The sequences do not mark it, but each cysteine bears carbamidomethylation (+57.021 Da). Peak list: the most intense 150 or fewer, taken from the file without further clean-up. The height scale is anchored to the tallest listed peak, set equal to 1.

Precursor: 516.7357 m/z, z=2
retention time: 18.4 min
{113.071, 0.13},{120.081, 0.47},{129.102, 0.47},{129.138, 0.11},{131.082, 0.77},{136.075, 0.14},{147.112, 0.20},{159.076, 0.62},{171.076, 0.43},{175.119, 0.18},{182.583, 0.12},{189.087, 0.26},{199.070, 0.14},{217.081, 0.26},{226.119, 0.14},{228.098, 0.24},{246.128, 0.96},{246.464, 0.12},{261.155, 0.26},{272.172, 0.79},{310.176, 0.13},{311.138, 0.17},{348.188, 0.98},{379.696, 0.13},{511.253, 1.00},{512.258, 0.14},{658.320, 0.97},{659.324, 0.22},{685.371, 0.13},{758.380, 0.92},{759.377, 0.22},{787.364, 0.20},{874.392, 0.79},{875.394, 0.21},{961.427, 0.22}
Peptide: ASSEFYSNK (99%)
Molecular formula: C45H65N11O17; Bonds covered: 8 of 8; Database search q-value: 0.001; Order taken from the database: none
Assignments: imm. F (120.081); y1-18 (129.102); a2 (131.082); imm. Y (136.075); y1 (147.112); b2 (159.076); SE-28 internal (189.087); SE-18 internal (199.070); SE internal (217.081); b3-18 (228.098); y2 (261.155); FY internal (311.138); y3 (348.188); y4 (511.253); y4 13C (512.258); y5 (658.320); y5 13C (659.324); y6 (787.364); y7 (874.392); y7 13C (875.394); y8 (961.427)

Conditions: Conditions of this sample: organism: Medusavirus; material: purified virus particles; extract: whole virion proteins, tryptic digest; genome: AP018495. Digestion: trypsin. Measurements were performed with Q Exactive Plus as the instrument.